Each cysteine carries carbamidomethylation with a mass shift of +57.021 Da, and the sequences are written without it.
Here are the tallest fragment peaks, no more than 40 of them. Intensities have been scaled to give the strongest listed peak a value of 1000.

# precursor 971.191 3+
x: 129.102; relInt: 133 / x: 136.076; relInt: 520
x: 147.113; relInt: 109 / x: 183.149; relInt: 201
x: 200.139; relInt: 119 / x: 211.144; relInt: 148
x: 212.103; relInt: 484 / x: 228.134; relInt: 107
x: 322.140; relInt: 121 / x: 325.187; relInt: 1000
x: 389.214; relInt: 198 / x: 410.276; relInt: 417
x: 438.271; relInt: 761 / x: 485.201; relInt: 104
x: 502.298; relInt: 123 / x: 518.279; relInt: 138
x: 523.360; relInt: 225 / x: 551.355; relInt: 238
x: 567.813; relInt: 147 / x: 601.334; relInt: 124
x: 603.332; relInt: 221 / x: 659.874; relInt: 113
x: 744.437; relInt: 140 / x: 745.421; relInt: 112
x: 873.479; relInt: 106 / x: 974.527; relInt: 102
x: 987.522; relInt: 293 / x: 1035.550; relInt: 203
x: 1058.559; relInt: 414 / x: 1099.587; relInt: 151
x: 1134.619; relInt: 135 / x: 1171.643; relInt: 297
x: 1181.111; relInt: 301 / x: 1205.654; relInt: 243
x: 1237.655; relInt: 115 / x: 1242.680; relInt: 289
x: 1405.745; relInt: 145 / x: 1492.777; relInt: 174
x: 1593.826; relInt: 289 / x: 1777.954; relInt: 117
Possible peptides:
#1 LPNLIYSYAVAITSYALANENKLNQK, 0.95
Formula: C133H211N33O40
Explained intensity: 91%
Bond coverage: 20 of 25
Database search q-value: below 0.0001
From protein: Complement C3 (LOC127354389, A0A8C4HN87)
Interpreted peaks:
mz,ion
129.102,y1-18
136.076,Y immonium
147.113,y1
183.149,a2
200.139,int NL-28
211.144,b2
212.103,int PN
228.134,int NL
322.140,int SYA
325.187,b3
389.214,y3
410.276,a4
438.271,b4
485.201,int YSYA
502.298,y4
523.360,a5
551.355,b5
601.334,int PNLIY
744.437,y6
873.479,y7
974.527,y18^2
987.522,y8
1035.550,b9
1058.559,y9
1134.619,b10
1171.643,y10
1181.111,y21^2
1205.654,b11
1237.655,y22^2
1242.680,y11
1405.745,y12
1492.777,y13
1593.826,y14
1777.954,y16

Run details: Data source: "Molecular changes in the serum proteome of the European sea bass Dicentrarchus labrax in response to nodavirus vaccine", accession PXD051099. The origin of the sample is Dicentrarchus labrax. The sample: material: blood serum. The digest was prepared with trypsin. The experiment used Orbitrap Exploris 480 as its mass spectrometer.